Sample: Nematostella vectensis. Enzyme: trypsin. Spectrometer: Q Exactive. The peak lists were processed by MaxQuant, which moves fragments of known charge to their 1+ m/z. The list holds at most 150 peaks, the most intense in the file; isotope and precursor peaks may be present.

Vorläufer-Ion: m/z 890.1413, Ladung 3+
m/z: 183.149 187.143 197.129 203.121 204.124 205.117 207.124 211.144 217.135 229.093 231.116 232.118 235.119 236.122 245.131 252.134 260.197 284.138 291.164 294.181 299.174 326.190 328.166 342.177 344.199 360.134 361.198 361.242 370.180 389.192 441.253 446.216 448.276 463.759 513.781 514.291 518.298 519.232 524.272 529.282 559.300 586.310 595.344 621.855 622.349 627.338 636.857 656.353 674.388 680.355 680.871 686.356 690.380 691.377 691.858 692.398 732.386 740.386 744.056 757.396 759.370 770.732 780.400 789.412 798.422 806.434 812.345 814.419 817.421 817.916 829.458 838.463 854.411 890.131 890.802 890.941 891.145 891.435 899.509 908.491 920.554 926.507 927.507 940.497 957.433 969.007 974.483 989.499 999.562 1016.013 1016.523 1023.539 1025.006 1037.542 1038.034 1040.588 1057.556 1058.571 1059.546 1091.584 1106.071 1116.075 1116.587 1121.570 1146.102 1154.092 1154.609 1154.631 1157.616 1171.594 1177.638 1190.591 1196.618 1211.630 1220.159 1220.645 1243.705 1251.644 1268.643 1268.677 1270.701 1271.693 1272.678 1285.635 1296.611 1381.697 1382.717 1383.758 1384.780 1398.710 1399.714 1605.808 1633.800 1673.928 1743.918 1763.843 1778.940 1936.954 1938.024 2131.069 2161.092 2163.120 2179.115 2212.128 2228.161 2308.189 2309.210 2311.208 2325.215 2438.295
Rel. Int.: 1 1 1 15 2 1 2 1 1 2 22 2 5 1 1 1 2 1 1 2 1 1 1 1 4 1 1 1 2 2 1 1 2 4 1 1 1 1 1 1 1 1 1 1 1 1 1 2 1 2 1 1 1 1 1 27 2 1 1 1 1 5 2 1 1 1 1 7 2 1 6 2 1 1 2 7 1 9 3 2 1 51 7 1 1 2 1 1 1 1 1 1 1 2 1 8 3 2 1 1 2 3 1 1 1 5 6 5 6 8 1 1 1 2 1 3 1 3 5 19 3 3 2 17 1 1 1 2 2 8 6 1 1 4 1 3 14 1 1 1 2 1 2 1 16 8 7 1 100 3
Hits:
  VMLPPGHGPITGLINNMPHPFSTLK 99%
Modified residues: none
Mass error: -0.3 ppm
Matched intensity: 65%
Backbone bonds with an ion: 17 of 24
Protein match: FAS1 domain-containing protein (NEMVEDRAFT_v1g170371, A7SGF7)
Precursor neutral mass: 2667.402 Da
Fragment ions: 260.197 y2, 361.242 y3, 448.276 y4, 595.344 y5, 692.398 y6, 829.458 y7, 926.507 y8, 463.759 y8++, 1057.556 y9, 529.282 y9++, 1171.594 y10, 1285.635 y11, 1398.710 y12, 940.497 y17++, 2228.161 y21, 2325.215 y22, 2438.295 y23, 231.116 b2, 344.199 b3, 441.253 b4, 732.386 b7, 789.412 b8, 1157.616 b12, 1270.701 b13, 806.434 b16++, 1037.542 b20++, 2308.189 b22, 674.388 y6-H2O, 908.491 y8-H2O, 1381.697 y12-NH3, 1106.071 y21-NH3++, 326.190 b3-H2O, 203.121 a2, 183.149 int LP-CO, 207.124 int PH-CO, 211.144 int LP, 217.135 int ML-CO, 229.093 int NN, 235.119 int PH, 245.131 int ML, 252.134 int PPG, 342.177 int INN, 360.134 int NNM, 389.192 int PPGH, 446.216 int PPGHG, 559.300 int PGHGPI, 204.124 a2 13C, 232.118 b2 13C, 236.122 int PH 13C, 927.507 y8 13C, 1399.714 y12 13C, 2309.210 b22 13C